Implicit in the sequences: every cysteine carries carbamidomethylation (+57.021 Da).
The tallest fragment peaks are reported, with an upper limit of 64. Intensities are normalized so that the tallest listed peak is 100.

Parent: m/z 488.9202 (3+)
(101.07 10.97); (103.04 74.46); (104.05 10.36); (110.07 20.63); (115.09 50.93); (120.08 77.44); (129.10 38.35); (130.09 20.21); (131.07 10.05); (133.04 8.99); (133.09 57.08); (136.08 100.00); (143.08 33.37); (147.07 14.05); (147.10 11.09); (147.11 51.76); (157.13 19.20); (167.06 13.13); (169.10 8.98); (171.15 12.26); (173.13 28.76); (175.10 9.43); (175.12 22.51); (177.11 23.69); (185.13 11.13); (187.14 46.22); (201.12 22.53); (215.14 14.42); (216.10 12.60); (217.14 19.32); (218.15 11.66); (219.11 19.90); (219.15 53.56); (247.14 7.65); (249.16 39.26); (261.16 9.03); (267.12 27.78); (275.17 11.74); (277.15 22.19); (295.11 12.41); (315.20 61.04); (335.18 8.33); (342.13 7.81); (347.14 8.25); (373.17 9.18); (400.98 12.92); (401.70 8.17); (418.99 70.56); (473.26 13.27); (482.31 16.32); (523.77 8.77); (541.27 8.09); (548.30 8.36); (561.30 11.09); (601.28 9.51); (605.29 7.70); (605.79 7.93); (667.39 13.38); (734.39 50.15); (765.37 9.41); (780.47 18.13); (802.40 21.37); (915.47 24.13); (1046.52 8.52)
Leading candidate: AALYMLDEKDPAK (almost certain, 99%)
Elemental formula: C65H105N15O21S; Error: +3.9 ppm; Explained intensity: 34%; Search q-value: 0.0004; Protein: Calpain catalytic domain-containing protein (CHLRE_17g728300v5, A0A2K3CQR8); Location: 250-262; Taxon: Chlamydomonas reinhardtii; Residues whose order the peaks leave open: D7-D10
Ions assigned: 147.11 is y1 | 218.15 is y2 | 315.20 is y3 | 802.40 is y7 | 401.70 is y7^2 | 915.47 is y8 | 1046.52 is y9 | 523.77 is y9^2 | 605.29 is y10^2 | 143.08 is b2 | 129.10 is y1-H2O | 130.09 is y1-NH3 | 201.12 is y2-NH3 | 335.18 is y6-H2O^2 | 115.09 is a2 | 373.17 is DEK internal | 104.05 is imm M | 136.08 is imm Y | 605.79 is y10^2+i

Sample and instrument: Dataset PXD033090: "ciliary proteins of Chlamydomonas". The sample was prepared from Chlamydomonas reinhardtii. Recorded for this sample: strain: 21gr (CC-1690, mt+); genotype: wild type; material: cilia. The enzyme used for digestion was trypsin. The mass spectrometer used was Q Exactive HF, with HCD as the fragmentation method.